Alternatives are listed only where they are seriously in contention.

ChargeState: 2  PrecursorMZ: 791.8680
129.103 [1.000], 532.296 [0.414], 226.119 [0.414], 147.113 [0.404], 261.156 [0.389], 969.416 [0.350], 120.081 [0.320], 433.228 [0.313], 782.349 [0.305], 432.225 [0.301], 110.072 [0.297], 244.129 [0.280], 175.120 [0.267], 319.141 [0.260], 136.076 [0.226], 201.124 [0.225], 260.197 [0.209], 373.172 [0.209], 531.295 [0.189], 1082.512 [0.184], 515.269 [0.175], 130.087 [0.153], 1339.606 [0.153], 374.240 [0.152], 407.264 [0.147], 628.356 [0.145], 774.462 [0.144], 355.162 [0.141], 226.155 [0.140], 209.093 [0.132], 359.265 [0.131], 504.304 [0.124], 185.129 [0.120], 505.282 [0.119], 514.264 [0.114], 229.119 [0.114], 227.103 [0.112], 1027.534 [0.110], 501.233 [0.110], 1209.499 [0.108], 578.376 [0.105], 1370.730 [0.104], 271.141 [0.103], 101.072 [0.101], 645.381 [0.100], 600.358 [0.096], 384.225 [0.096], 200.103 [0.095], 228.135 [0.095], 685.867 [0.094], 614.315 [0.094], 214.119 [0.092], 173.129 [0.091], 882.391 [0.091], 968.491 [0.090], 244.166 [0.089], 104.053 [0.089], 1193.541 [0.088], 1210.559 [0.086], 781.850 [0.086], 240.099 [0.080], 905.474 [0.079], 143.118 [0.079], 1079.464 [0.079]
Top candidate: N(+0.98)KEQLSDMMMINK [99%]
Mods: deamidation on N1
Precursor mass error: +0.9 ppm
Explained intensity: 42%
From protein: Ras GTPase-activating-like protein IQGAP1 (IQGAP1, P46940)
Taxon: Homo sapiens
Precursor neutral mass: 1581.721 Da
Labelled peaks:
y1: 147.113
y2: 261.156
y3: 374.240
y4: 505.282
y7: 882.391
y8: 969.416
y9: 1082.512
y10: 1210.559
y11: 1339.606
b2: 244.129
b3: 373.172
b4: 501.233
b5: 614.315
b10: 1209.499
y1-H2O: 129.103
y1-NH3: 130.087
y10-NH3: 1193.541
b2-H2O: 226.119
b2-NH3: 227.103
b3-H2O: 355.162
imm Q: 101.072
imm M: 104.053

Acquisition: Taxonomy: Homo sapiens. The peptides result from digestion with trypsin. Fragmentation: HCD.